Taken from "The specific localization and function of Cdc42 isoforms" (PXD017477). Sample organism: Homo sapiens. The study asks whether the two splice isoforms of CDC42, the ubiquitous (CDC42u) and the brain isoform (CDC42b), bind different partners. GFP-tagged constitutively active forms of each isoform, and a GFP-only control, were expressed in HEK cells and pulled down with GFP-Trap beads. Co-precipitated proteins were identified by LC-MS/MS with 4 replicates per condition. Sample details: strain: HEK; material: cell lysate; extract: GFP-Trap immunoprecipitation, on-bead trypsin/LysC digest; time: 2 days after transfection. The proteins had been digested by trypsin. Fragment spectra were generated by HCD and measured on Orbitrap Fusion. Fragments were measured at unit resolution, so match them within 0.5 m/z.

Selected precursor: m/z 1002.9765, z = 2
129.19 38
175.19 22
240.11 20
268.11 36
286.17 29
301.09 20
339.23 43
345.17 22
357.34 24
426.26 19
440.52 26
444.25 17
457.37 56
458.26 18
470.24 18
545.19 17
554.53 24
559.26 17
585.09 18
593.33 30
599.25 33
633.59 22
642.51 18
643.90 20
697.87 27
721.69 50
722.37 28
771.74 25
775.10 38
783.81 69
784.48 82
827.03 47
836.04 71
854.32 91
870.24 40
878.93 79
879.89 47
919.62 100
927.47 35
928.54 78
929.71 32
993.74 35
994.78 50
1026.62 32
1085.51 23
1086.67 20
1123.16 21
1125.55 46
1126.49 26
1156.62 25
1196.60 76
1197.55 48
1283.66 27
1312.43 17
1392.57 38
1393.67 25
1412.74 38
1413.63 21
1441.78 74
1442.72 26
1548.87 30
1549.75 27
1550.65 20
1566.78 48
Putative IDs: {"HYRGPAGDATVASEKESVM": "secure"}
Chemical formula: C84H133N25O30S; Precursor error: +0.7 ppm; Explained intensity: 38%; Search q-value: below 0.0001; Species: Homo sapiens; Measured neutral mass: 2003.938 Da; Residues whose order the peaks leave open: H1-Y2, G4-D8, A9-T10, K15-S17
Fragment ions: y5 593.33; y16 1548.87; y16 2+ 775.10; b2 301.09; b3 457.37; b8 854.32; b10 1026.62; b11 1125.55; b12 1196.60; b13 1283.66; b13 2+ 642.51; b14 1412.74; b17 2+ 878.93; b18 2+ 928.54; y14 2+ or b14-H2O 2+ 697.87; y6 or b7-NH3 722.37; precursor-H2O 2+ 993.74; b3 iso1 458.26; b11 iso1 1126.49; b12 iso1 1197.55; b14 iso1 1413.63; y16 iso1 1549.75